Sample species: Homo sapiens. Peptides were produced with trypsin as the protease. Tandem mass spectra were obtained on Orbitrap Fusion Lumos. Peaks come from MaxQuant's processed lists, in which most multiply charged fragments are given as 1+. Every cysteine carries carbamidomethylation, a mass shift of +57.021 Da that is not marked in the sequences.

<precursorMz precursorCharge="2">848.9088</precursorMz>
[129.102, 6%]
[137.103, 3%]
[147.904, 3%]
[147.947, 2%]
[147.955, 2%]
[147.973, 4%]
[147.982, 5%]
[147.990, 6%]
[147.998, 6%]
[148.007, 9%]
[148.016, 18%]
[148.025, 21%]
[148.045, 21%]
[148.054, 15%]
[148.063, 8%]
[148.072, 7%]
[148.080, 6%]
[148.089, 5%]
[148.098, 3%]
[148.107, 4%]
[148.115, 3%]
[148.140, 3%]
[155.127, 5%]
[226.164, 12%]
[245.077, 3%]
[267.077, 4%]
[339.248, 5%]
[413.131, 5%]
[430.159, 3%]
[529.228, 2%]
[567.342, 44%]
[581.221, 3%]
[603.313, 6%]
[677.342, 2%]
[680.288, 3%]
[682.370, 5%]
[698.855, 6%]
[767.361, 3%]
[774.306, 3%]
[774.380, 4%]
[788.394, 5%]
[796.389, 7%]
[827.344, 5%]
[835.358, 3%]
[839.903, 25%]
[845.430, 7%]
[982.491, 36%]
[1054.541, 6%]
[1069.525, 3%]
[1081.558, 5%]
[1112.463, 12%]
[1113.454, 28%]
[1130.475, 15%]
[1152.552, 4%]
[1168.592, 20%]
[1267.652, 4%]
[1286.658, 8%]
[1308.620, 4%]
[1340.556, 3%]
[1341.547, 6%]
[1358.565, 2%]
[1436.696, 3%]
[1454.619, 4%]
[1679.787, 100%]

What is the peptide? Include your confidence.
QGDEVSVHYDPMIAK[Label:13C(6)15N(2)]
ID confidence: confident, 99%
Also possible: none in contention

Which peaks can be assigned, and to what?
y1 at 155.127 | y2 at 226.164 | int. DE at 245.077 | y3 at 339.248 | b4-NH3 at 413.131 | b4 at 430.159 | b5 at 529.228 | y5 at 567.342 | y6 at 682.370 | y12 2+ at 698.855 | b8-NH3 at 835.358 | precursor-H2O 2+ at 839.903 | y7 at 845.430 | y8 at 982.491 | y9 at 1081.558 | b10-H2O at 1112.463 | b10-NH3 at 1113.454 | b10 at 1130.475 | y10 at 1168.592 | y11 at 1267.652 | b12-H2O at 1340.556 | b12-NH3 at 1341.547 | b12 at 1358.565 | b13-NH3 at 1454.619

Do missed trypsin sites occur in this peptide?
No.

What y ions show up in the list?
y1, y2, y3, y5, y6, y7, y8, y9, y10, y11 and y12.

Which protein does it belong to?
Methylcrotonoyl-CoA carboxylase subunit alpha, mitochondrial (MCCC1, Q96RQ3), residues 422 to 436.

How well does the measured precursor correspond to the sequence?
Theory gives m/z 848.9082; the error is then +0.8 ppm.